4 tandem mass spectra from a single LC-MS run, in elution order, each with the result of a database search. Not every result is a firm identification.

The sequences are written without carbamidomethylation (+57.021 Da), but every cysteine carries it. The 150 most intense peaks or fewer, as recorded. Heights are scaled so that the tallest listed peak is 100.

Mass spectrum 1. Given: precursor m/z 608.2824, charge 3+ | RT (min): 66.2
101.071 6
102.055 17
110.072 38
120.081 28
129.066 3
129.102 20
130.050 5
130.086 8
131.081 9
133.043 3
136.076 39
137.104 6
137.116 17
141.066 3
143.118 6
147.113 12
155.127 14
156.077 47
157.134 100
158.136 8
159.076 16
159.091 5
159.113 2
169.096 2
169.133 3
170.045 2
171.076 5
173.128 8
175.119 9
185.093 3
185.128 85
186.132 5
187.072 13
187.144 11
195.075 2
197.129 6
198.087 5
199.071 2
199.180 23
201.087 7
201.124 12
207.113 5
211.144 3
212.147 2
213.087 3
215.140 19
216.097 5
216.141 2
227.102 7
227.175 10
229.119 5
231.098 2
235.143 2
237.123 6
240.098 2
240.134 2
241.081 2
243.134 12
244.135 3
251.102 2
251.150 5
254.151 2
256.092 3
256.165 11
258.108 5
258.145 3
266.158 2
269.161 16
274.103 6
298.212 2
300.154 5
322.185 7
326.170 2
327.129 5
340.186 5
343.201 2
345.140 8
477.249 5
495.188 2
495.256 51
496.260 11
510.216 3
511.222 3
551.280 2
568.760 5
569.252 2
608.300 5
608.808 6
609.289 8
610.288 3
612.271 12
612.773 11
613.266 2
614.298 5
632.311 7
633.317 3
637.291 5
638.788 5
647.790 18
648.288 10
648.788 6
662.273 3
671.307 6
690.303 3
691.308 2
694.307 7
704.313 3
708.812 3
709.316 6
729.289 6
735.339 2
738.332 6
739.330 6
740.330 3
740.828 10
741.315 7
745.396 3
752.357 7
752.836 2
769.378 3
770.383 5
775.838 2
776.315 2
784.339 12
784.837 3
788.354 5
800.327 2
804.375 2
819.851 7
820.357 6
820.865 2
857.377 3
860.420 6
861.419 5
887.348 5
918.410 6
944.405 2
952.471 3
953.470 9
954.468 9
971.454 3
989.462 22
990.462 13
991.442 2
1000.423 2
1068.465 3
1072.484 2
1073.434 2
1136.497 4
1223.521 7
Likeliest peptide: ALASGEASM[+15.9949]EDLHPEIH, probability 99%
Organism: Homo sapiens
Peak annotations: Imm-E = 102.06; Imm-H = 110.07; int AS-CO = 131.08; int AS-H2O = 141.07; y1+ = 156.08; a2+ = 157.13; a2+ M+1 = 158.14; int AS = 159.08; b2+ = 185.13; b2+ M+1 = 186.13; int GE = 187.07; int ASG-H2O = 198.09; int EA = 201.09; int DL-CO = 201.12; int EI-CO = 215.14; int ASG = 216.10; int EI-CO M+1 = 216.14; int PE = 227.10; int DL = 229.12; int GEA-H2O = 240.10; int EI = 243.13; int EI M+1 = 244.14; y2-H2O+ = 251.15; int SGE-H2O = 256.09; b3+ = 256.17; int GEA = 258.11; y2+ = 269.16; int SGE = 274.10; int PEI = 340.19; b4+ = 343.20; int ASGE = 345.14; y4-H2O+ = 477.25; y4+ = 495.26; y4+ M+1 = 496.26; y9++ = 568.76; y10++ = 612.27; y10++ M+1 = 612.77; y5-H2O+ = 614.30; y5+ = 632.31; y5+ M+1 = 633.32; y11-H2O++ = 638.79; y11++ = 647.79; y11++ M+1 = 648.29; y11++ M+2 = 648.79; b14-H2O++ = 704.31; y13++ = 740.83; y6+ = 745.40; y14++ = 784.34; y14++ M+1 = 784.84; y15++ = 819.85; y15++ M+1 = 820.36; y15++ M+2 = 820.87; y7+ = 860.42; y7+ M+1 = 861.42; y8-H2O+ = 971.45; y8+ = 989.46; y8+ M+1 = 990.46; y9+ = 1136.50; y10+ = 1223.52

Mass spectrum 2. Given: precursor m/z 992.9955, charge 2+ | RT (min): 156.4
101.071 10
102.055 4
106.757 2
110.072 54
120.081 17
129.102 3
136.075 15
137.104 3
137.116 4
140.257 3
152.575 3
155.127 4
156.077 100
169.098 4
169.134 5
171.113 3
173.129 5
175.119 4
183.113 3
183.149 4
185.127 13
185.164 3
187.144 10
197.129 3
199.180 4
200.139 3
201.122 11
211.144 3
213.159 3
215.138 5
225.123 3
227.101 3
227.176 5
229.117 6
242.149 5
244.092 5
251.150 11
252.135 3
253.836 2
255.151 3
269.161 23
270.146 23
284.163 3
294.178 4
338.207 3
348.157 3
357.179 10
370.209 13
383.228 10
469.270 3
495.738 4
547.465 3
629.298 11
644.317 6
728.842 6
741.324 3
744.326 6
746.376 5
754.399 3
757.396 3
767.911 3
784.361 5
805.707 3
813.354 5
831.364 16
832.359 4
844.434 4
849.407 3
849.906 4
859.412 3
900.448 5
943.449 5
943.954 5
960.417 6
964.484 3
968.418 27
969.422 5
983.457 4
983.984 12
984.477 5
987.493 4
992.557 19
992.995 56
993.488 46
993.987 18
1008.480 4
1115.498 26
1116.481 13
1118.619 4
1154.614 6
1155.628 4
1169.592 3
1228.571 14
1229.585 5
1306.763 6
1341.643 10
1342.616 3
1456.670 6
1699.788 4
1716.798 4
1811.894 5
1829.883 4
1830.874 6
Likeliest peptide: VSTLQDLLFHSDCVTLH, probability 99%
Organism: Homo sapiens
Peak annotations: Imm-Q = 101.07; Imm-H = 110.07; Imm-F = 120.08; y1+ = 156.08; b2-H2O+ = 169.10; int TL-CO = 187.14; int VT = 201.12; int TL = 215.14; int DL = 229.12; int LQ = 242.15; int QD = 244.09; y2+ = 269.16; b3-H2O+ = 270.15; y3+ = 370.21; b4-H2O+ = 383.23; y4+ = 469.27; y5+ = 629.30; b6+ = 644.32; y12++ = 728.84; y6+ = 744.33; b7+ = 757.40; y13-NH3++ = 784.36; y7-H2O+ = 813.35; y7+ = 831.36; y14++ = 849.41; y14++ M+1 = 849.91; y16++ = 943.45; y16++ M+1 = 943.95; y8+ = 968.42; y8+ M+1 = 969.42; precursor-H2O++ = 983.98; precursor-H2O++ M+1 = 984.48; y9+ = 1115.50; b10+ = 1154.61; y10+ = 1228.57; y10+ M+1 = 1229.59; y11+ = 1341.64; y12+ = 1456.67; b15-NH3+ = 1699.79; b15+ = 1716.80; b16-H2O+ = 1811.89; b16+ = 1829.88; b16+ M+1 = 1830.87

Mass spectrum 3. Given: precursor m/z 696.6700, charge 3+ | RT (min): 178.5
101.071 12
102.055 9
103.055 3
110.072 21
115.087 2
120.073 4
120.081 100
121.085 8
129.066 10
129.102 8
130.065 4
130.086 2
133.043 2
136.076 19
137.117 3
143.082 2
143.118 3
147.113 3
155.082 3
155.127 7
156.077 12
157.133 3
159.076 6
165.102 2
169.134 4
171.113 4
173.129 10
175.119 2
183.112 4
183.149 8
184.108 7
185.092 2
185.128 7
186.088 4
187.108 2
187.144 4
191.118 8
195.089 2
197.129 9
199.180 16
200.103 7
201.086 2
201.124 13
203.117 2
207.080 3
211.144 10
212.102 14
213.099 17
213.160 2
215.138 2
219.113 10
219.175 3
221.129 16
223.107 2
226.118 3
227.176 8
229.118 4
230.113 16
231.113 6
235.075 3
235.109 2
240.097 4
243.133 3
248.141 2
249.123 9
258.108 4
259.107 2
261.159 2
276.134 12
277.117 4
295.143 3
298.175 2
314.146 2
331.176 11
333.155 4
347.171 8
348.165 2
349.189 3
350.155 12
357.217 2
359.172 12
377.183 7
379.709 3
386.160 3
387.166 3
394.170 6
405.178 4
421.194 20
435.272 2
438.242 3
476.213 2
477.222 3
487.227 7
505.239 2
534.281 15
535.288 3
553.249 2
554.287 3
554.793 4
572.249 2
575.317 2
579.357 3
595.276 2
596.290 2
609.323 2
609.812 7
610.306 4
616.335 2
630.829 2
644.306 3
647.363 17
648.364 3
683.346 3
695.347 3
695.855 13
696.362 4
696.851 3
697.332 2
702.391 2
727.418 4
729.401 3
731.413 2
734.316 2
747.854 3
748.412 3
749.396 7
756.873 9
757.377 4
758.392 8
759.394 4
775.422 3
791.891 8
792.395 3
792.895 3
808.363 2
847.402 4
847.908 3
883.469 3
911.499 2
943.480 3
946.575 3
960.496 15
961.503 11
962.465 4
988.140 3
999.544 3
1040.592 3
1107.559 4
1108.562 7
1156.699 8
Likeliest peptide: AGTFQAFEQ[+0.9840]FGQQLLAHGH, probability 45% / AGTFQ[+0.9840]AFEQFGQQLLAHGH, probability 40% / AGTFQAFEQFGQQLLAHGH isolated at M+1, probability 10%
Organism: Homo sapiens
Peak annotations, taking the likeliest candidate: a2+ = 101.07; Imm-E = 102.06; Imm-H = 110.07; Imm-F = 120.08; Imm-F M+1 = 121.09; b2+ = 129.07; y1+ = 156.08; int LA-CO = 157.13; int GT = 159.08; int LA = 185.13; int GQ = 186.09; int AF-CO = 191.12; y2-H2O+ = 195.09; int LL-CO = 199.18; int QA = 200.10; b3-H2O+ = 212.10; y2+ = 213.10; int AF = 219.11; int TF-CO = 221.13; int LL = 227.18; b3+ = 230.11; int TF-H2O = 231.11; int FQ-CO = 248.14; int TF = 249.12; int FE-H2O = 259.11; int FQ = 276.13; int FE = 277.12; int GQQ = 314.15; int FGQ = 333.16; int FQA = 347.17; a4+ = 349.19; y3+ = 350.16; b4-H2O+ = 359.17; b4+ = 377.18; y7-NH3++ = 379.71; y4+ = 421.19; int LLAH = 435.27; int QAFE = 476.21; b5-H2O+ = 487.23; b5+ = 505.24; y5+ = 534.28; y5+ M+1 = 535.29; y10++ = 554.29; y10++ M+1 = 554.79; y11-NH3++ = 610.31; y6+ = 647.36; y6+ M+1 = 648.36; y13-H2O++ = 747.85; y13++ = 756.87; y13++ M+1 = 757.38; y7-NH3+ = 758.39; y7-NH3+ M+1 = 759.39; y7+ = 775.42; y15-H2O++ = 847.40; y15-H2O++ M+1 = 847.91; y9-NH3+ = 943.48; y9+ = 960.50; y9+ M+1 = 961.50; y10+ = 1107.56

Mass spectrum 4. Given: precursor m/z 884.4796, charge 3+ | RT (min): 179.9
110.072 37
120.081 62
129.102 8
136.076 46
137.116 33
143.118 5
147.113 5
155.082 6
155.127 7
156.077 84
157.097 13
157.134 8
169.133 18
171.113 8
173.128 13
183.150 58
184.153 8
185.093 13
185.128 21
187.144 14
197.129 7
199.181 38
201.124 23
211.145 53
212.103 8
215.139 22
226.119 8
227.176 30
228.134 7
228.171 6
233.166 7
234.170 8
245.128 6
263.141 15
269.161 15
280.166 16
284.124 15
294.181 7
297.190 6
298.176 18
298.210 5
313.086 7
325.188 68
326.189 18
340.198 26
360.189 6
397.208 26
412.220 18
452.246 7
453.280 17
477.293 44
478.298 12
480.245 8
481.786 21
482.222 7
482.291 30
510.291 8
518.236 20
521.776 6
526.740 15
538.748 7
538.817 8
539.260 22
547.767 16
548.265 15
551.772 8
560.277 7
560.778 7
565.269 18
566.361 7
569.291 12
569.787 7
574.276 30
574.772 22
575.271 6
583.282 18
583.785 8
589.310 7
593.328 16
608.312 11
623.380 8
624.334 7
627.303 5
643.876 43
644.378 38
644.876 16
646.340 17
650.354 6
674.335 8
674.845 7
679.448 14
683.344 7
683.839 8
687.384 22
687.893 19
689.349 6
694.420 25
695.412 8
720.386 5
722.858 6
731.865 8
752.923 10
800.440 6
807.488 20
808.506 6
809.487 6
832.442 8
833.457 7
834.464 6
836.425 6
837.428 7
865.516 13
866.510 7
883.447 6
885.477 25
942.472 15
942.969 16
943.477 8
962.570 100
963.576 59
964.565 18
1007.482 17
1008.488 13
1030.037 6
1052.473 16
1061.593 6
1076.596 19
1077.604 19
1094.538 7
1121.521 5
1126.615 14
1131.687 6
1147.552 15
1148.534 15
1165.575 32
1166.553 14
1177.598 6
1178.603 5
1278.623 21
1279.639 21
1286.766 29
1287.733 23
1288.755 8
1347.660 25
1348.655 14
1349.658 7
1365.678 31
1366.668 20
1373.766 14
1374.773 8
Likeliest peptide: LLGTQHGEGNSALSPLNPGELLIALH, probability 99%
Organism: Homo sapiens
Peak annotations: Imm-H = 110.07; int LG-CO = 143.12; int PG = 155.08; y1+ = 156.08; int SP-CO = 157.10; int AL-CO = 157.13; int LG = 171.11; int LS-CO = 173.13; int PL-CO = 183.15; int PL-CO M+1 = 184.15; int SP = 185.09; int AL = 185.13; a2+ = 199.18; int LS = 201.12; int PL = 211.15; int NP = 212.10; b2+ = 227.18; int LN = 228.13; y2+ = 269.16; int LSP-H2O = 280.17; int PGE = 284.12; int LSP = 298.18; int LIA = 298.21; int PLN = 325.19; int PLN M+1 = 326.19; y3+ = 340.20; int PGEL = 397.21; int SPLN = 412.22; y4+ = 453.28; y9++ = 481.79; int PGELL = 510.29; y10++ = 538.82; b11-NH3++ = 539.26; b11++ = 547.77; b11++ M+1 = 548.27; y5+ = 566.36; b12-H2O++ = 574.28; b12++ = 583.28; b12++ M+1 = 583.79; int PGELLI = 623.38; y12++ = 643.88; y12++ M+1 = 644.38; y12++ M+2 = 644.88; b6+ = 650.35; b14-H2O++ = 674.34; y6+ = 679.45; b14++ = 683.34; y13++ = 687.38; b15-H2O++ = 722.86; b15++ = 731.87; y7+ = 808.51; b8+ = 836.43; y8+ = 865.52; y9+ = 962.57; y9+ M+1 = 963.58; b10+ = 1007.48; b10+ M+1 = 1008.49; y10+ = 1076.60; y10+ M+1 = 1077.60; b11+ = 1094.54; b12-H2O+ = 1147.55; b12-NH3+ = 1148.53; b12+ = 1165.58; b13+ = 1278.62; y12+ = 1286.77; b14-H2O+ = 1347.66; b14-H2O+ M+1 = 1348.66; b14-H2O+ M+2 = 1349.66; b14+ = 1365.68; y13+ = 1373.77; y13+ M+1 = 1374.77

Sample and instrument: The analysed material came from Homo sapiens. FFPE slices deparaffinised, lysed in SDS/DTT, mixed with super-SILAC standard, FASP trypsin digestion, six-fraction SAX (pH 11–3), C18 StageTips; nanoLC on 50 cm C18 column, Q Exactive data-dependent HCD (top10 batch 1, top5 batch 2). Fragmentation = HCD.